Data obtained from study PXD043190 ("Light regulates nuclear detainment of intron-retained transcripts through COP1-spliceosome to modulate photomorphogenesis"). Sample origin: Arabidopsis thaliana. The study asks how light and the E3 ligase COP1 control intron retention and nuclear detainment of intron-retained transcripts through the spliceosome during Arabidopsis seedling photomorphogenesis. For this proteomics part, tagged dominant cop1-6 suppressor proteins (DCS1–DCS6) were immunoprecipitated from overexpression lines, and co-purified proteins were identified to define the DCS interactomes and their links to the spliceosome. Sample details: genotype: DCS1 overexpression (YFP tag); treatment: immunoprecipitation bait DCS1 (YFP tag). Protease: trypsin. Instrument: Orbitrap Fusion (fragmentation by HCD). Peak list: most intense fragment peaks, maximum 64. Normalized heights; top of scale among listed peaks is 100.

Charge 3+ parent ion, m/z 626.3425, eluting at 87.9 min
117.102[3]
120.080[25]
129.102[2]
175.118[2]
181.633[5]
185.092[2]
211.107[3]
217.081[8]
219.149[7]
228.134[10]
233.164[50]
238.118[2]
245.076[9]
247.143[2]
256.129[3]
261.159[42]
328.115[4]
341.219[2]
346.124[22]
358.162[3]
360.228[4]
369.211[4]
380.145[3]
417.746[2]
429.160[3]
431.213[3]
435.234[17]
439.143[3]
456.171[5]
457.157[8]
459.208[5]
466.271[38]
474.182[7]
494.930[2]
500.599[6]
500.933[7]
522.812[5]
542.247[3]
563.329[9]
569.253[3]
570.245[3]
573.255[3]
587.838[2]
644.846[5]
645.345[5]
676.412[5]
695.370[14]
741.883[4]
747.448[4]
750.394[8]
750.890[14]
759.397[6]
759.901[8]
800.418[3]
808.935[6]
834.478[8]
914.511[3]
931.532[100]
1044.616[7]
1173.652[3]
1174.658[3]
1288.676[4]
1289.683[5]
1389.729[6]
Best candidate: LFVQTDEIPSAIKPYR
Probability correct: 99%
Modified residues: none | Molecular formula: C87H137N21O25 | Calculated monoisotopic mass: 1876.0094 Da | Matched intensity: 87% | Backbone bonds with an ion: 13 of 15 | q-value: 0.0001 | Measured neutral mass: 1876.006 Da | Order not shown by the fragments: L1-F2, P14-Y15
Fragment annotation:
120.080	Imm-F
175.118	y1
185.092	internal PS
217.081	internal TD
219.149	internal FV-CO
228.134	internal VQ
233.164	a2
238.118	internal PSA-H2O
245.076	internal DE
247.143	internal FV
256.129	internal PSA
261.159	b2
328.115	internal TDE-H2O
346.124	internal TDE
358.162	internal DEI
360.228	b3
369.211	internal IPSA
417.746	y7^2
435.234	y3
459.208	internal TDEI
466.271	y8^2
474.182	internal QTDE
522.812	y9^2
563.329	y4
644.846	y11^2
645.345	y11^2 M+1
676.412	y5
695.370	y12^2
747.448	y6
750.394	y13-H2O^2
750.890	y13-NH3^2
759.397	y13^2
759.901	y13^2 M+1
800.418	y14-NH3^2
808.935	y14^2
834.478	y7
914.511	y8-NH3
931.532	y8
1044.616	y9
1173.652	y10
1174.658	y10 M+1
1288.676	y11
1289.683	y11 M+1
1389.729	y12